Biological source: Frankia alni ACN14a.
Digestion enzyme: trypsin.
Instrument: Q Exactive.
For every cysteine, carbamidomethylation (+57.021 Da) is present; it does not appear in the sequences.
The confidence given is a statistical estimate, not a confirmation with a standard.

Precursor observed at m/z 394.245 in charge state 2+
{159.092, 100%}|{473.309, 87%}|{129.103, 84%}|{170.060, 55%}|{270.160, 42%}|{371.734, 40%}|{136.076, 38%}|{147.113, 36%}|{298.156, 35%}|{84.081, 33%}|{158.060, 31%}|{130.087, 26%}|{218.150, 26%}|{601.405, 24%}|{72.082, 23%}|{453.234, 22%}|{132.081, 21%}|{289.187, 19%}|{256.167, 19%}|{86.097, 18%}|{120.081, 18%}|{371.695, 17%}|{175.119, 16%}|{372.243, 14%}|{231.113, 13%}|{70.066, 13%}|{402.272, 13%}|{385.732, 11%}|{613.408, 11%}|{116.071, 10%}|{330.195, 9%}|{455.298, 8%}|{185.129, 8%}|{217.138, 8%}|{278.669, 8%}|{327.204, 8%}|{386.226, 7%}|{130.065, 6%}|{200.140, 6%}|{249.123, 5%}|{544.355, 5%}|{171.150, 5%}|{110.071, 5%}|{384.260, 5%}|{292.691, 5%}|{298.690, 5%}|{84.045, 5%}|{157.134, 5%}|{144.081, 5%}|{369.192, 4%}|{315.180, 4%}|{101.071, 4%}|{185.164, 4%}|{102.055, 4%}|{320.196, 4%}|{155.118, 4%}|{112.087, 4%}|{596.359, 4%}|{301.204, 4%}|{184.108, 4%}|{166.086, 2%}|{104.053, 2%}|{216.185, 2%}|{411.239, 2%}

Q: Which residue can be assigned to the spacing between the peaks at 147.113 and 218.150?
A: Spacing 71.037 -> alanine (A), residue mass 71.037.

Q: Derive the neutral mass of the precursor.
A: It is 786.475 Da, since (m/z − 1.00728) × 2 gives that value.

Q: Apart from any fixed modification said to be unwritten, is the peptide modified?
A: No, nothing to report.

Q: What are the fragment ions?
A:
84.081: K-NH3 immonium
86.097: L/I immonium
129.103: y1-H2O
130.087: y1-NH3
147.113: y1
159.092: W immonium
200.140: y2-H2O
218.150: y2
256.167: int(ALA)
289.187: y3
292.691: y6-NH3^2
298.156: b2-NH3
301.204: y6^2
315.180: b2
327.204: int(ALAA)
369.192: b3-NH3
384.260: y4-H2O
385.732: p-NH3^2
402.272: y4
473.309: y5
601.405: y6

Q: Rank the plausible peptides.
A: WKALAAK
Confidence: secure, 99%
Other possibilities: none